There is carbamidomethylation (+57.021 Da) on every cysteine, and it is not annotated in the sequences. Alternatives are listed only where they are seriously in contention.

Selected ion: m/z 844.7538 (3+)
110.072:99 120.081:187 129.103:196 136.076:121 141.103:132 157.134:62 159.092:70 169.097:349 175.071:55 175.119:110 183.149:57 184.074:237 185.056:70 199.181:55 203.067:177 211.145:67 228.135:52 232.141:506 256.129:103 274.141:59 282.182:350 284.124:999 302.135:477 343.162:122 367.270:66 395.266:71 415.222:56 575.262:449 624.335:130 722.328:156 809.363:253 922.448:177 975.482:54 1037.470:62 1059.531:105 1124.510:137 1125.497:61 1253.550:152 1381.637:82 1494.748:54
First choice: DSVIPALLNDLKESDISFPMDGR, 90%
PTMs: none | Molecular formula: C110H178N28O38S | Calculated mass: 2531.2578 Da | Share of listed intensity explained: 84% | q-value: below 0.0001 | Measured neutral mass: 2531.240 Da | Residues whose order the peaks leave open: D1-S2, P5-A6, L7-D10, P19-D21
Interpreted peaks: 120.081 is Imm-F, 141.103 is internal-PA-CO, 169.097 is internal-PA, 175.071 is a2, 175.119 is y1, 183.149 is internal-IP-CO, 185.056 is b2-H2O, 203.067 is b2, 211.145 is internal-IP, 228.135 is internal-LN, 232.141 is y2, 274.141 is a3, 282.182 is internal-IPA, 284.124 is b3-H2O, 302.135 is b3, 343.162 is internal-LND, 395.266 is internal-IPAL, 415.222 is b4, 575.262 is y5, 624.335 is internal-PALLND, 722.328 is y6, 809.363 is y7, 922.448 is y8, 975.482 is y17++, 1037.470 is y9, 1059.531 is y19++, 1124.510 is y10, 1253.550 is y11, 1381.637 is y12, 1494.748 is y13

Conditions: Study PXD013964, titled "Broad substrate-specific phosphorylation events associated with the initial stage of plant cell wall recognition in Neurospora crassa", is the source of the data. Taxonomy: Neurospora crassa. The sample: strain: FGSC 2489; genotype: wild type; medium: Vogel's salts, pre-grown on 2% sucrose; treatment: D-galacturonic acid + L-rhamnose; dose: 1 mM each; time: 2 minute. Peptides were generated by digestion with trypsin. Run on Q Exactive.